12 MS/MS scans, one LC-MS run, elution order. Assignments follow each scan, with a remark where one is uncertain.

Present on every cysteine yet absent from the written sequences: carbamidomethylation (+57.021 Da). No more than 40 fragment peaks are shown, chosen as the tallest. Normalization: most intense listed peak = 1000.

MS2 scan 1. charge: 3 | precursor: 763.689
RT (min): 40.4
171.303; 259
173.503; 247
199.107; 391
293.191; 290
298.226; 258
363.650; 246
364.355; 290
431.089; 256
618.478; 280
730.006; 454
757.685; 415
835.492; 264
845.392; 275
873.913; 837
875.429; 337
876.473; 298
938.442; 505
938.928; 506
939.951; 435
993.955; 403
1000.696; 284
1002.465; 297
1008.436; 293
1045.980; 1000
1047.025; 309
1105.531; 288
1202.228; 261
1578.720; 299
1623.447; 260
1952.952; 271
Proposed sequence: TPSQEGCQDLTQEQRDQLR
Match confidence: 0.90
Peaks accounted for: 1045.980 (y_17++); 873.913 (y_14++); 938.442 (y_15++); 730.006 (y_18+++); 757.685 (precursor-H2O+++); 993.955 (y_16-NH3++); 199.107 (b_2); 1002.465 (y_16++)

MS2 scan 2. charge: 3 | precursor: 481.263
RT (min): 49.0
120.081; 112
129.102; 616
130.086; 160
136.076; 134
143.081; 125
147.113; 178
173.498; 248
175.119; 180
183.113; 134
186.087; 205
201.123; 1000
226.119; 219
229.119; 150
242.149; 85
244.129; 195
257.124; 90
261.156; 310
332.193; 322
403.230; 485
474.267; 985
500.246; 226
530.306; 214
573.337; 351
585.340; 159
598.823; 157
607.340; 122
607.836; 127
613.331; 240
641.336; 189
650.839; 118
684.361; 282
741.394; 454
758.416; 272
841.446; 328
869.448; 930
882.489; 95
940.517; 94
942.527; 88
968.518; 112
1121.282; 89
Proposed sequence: DLDRIAGQVAAANK
Match confidence: 0.99
Peaks accounted for: 201.123 (a_2); 474.267 (y_5); 869.448 (b_8); 129.102 (y_1-H2O); 403.230 (y_4); 741.394 (b_7); 573.337 (y_6); 332.193 (y_3); 261.156 (y_2); 684.361 (b_6); 758.416 (y_8); 613.331 (b_5); 500.246 (b_4); 186.087 (int. GQ); 244.129 (y_2-NH3); 147.113 (y_1); 130.086 (y_1-NH3); 585.340 (a_5); 598.823 (y_12-NH3++); 229.119 (b_2); 607.836 (y_12++ iso1); 143.081 (int. AA); 607.340 (y_12++); 968.518 (b_9); 940.517 (a_9); 257.124 (int. AGQ); 242.149 (int. IAG)

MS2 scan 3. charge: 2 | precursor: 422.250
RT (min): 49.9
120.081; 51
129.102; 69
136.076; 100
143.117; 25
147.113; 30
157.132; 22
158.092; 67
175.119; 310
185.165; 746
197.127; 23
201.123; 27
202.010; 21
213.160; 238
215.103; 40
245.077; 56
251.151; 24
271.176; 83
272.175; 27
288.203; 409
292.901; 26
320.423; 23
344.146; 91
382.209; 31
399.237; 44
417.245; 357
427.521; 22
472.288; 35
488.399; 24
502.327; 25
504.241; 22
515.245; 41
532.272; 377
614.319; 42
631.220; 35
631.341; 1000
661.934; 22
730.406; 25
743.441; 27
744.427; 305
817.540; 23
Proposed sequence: VLVDELR
Match confidence: 0.99
Peaks accounted for: 631.341 (y_5); 185.165 (a_2); 288.203 (y_2); 532.272 (y_4); 417.245 (y_3); 175.119 (y_1); 744.427 (y_6); 213.160 (b_2); 344.146 (int. VDE); 271.176 (y_2-NH3); 158.092 (y_1-NH3); 245.077 (int. DE); 399.237 (y_3-H2O); 614.319 (y_5-NH3); 515.245 (y_4-NH3); 215.103 (int. VD)

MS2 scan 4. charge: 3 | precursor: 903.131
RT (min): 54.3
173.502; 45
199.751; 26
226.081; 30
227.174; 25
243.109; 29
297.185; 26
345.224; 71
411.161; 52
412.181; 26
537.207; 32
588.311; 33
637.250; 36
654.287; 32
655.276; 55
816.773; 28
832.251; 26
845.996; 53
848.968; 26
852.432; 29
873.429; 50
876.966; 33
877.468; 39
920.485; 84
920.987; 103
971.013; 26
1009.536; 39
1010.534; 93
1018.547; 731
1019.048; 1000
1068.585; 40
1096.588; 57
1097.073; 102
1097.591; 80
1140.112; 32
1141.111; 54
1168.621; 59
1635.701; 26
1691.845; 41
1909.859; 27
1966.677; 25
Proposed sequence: ENQGSGVPVSGPNLSTTRPIQQDLGR
Match confidence: 0.90
Peaks accounted for: 1019.048 (y_19++ iso1); 1018.547 (y_19++); 920.987 (y_17++ iso1); 920.485 (y_17++); 345.224 (y_3); 1168.621 (y_23++); 1096.588 (y_21++); 655.276 (b_7-NH3); 411.161 (b_4-H2O); 1009.536 (y_19-H2O++); 877.468 (y_16++ iso1); 876.966 (y_16++); 588.311 (y_5); 654.287 (b_7-H2O); 1140.112 (y_22++); 226.081 (b_2-H2O)

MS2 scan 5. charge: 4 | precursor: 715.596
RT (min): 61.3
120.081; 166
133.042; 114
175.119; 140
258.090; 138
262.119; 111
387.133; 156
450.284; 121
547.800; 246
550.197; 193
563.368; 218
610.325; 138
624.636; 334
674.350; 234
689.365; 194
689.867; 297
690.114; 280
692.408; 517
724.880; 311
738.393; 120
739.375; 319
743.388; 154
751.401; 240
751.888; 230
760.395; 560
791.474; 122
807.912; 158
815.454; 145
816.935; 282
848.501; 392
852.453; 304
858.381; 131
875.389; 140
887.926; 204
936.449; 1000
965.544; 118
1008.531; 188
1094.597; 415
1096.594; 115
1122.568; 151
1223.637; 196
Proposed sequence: GAQEVFNELPCEYVEPHELREVSK
Match confidence: 0.90
Peaks accounted for: 936.449 (y_15++); 1094.597 (y_9); 624.636 (y_15+++); 547.800 (y_9++); 887.926 (y_14++); 1223.637 (y_10); 550.197 (int. PCEY); 120.081 (imm. F); 807.912 (y_13++); 387.133 (int. PCE); 743.388 (y_12++); 875.389 (b_8); 133.042 (imm. C(cam))

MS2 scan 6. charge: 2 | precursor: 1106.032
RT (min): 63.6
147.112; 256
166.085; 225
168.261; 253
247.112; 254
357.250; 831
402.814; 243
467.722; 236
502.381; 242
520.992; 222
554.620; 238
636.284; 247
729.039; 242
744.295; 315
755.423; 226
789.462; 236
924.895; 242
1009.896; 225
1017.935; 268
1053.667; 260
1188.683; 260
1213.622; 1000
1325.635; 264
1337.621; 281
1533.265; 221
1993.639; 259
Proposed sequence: VM[+15.9949]QNFSFQPCQETQIPLK
Match confidence: 0.90
Peaks accounted for: 1213.622 (y_10); 357.250 (y_3); 744.295 (int. PCQETQ); 147.112 (y_1); 247.112 (b_2); 636.284 (b_5)

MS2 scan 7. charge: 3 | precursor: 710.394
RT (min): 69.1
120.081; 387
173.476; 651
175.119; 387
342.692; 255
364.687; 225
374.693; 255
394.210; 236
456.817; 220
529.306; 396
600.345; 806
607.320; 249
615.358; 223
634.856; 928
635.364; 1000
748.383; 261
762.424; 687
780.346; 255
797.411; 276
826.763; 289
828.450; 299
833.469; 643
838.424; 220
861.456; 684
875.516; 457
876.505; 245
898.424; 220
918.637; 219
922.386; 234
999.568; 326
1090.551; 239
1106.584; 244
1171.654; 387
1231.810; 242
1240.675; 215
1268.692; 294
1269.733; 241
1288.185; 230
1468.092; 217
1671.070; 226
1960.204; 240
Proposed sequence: AIRYPM[+15.9949]IPPAQLFQLQAR
Match confidence: 0.90
Peaks accounted for: 634.856 (y_11++); 762.424 (y_6); 861.456 (b_7); 833.469 (a_7); 875.516 (y_7); 120.081 (imm. F); 175.119 (y_1); 1171.654 (y_10); 1268.692 (y_11); 748.383 (b_6); 374.693 (b_6++); 394.210 (int. PPAQ); 615.358 (y_5)

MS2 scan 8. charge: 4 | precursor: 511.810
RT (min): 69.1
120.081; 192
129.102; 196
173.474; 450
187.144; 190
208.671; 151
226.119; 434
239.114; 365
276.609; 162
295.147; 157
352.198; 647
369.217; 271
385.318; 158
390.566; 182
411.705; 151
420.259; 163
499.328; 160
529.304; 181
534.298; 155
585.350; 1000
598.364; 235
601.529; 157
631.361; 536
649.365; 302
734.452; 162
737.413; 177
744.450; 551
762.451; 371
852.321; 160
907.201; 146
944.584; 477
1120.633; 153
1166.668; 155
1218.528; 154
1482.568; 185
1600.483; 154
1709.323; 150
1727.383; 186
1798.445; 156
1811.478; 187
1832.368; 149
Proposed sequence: THLPLSLLPQSLLDQKIK
Match confidence: 0.90
Peaks accounted for: 585.350 (y_10++); 352.198 (b_3); 744.450 (y_6); 631.361 (b_6-H2O); 944.584 (y_8); 226.119 (int. PQ); 762.451 (b_7); 239.114 (b_2); 649.365 (b_6); 129.102 (y_1-H2O); 390.566 (y_10+++); 734.452 (a_7); 499.328 (y_4-NH3)

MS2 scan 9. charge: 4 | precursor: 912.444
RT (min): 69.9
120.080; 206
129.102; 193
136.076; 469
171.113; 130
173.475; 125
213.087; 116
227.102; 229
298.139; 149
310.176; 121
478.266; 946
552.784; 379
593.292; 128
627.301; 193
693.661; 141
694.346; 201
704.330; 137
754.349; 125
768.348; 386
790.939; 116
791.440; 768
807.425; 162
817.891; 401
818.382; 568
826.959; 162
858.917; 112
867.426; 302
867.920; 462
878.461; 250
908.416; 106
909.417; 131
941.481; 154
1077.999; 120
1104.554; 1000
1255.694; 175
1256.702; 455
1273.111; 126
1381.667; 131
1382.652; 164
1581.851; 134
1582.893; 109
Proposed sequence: MKGYSFGHPSSVAGEVVFNTGLGGYPEALTDPAYK
Match confidence: 0.90
Peaks accounted for: 1104.554 (y_10); 478.266 (y_4); 136.076 (imm. Y); 867.920 (b_17++ iso1); 817.891 (b_16++); 768.348 (b_15++); 552.784 (y_10++); 867.426 (b_17++); 878.461 (y_8); 227.102 (int. PE); 120.080 (imm. F); 694.346 (y_6); 129.102 (y_1-H2O); 627.301 (int. PEALTD); 807.425 (y_7); 298.139 (int. PEA); 1381.667 (y_13); 171.113 (int. VA); 593.292 (y_5); 310.176 (y_2); 213.087 (int. DP); 858.917 (b_17-NH3++); 908.416 (b_8)

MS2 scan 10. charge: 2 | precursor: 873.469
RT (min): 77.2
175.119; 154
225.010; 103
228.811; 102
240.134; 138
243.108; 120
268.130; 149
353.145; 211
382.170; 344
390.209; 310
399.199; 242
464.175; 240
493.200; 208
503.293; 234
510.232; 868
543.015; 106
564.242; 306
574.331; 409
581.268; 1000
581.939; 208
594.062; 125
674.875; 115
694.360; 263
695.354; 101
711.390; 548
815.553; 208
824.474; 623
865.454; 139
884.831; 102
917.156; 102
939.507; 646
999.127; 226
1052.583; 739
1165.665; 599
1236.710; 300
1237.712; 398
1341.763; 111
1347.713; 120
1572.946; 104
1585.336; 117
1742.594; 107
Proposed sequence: LRGTPERIELENYR
Match confidence: 0.60
Peaks accounted for: 581.268 (y_4); 1052.583 (b_9); 1165.665 (b_10); 574.331 (b_10-H2O++); 564.242 (y_4-NH3); 694.360 (y_5); 175.119 (y_1)

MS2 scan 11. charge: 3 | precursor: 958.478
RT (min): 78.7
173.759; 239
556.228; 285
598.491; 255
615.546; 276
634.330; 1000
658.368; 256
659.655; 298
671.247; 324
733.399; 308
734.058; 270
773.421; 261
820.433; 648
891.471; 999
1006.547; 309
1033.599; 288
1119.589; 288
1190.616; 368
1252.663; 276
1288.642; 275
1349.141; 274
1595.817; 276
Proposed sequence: SKTDLLNPEEAEDQLADIASVGSPFAR
Match confidence: 0.90
Peaks accounted for: 634.330 (y_6); 891.471 (y_9); 820.433 (y_8); 1190.616 (y_12); 671.247 (int. PEEAED); 733.399 (y_7); 1119.589 (y_11); 556.228 (int. PEEAE); 658.368 (b_6)

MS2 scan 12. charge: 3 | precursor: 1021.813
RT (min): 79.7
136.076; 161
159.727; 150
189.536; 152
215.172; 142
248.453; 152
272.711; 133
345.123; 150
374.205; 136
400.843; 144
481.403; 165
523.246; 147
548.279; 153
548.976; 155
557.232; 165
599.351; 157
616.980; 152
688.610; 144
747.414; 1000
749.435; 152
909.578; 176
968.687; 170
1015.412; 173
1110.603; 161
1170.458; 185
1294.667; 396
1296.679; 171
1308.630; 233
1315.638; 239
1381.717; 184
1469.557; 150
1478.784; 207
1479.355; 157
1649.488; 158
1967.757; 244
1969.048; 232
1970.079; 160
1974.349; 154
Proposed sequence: YIPCGIEYEATQCPSPSSYIPNLFTR
Match confidence: 0.60
Peaks accounted for: 747.414 (y_6); 1294.667 (y_11); 1478.784 (y_13); 1381.717 (y_12); 136.076 (imm. Y); 1110.603 (y_9); 345.123 (int. CPS); 374.205 (b_3)

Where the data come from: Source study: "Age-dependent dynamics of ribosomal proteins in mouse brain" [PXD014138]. Sample species: Mus musculus. Recorded for this sample: strain: CD-1 IGS. The enzyme used for digestion was trypsin. Instrument: Orbitrap Fusion.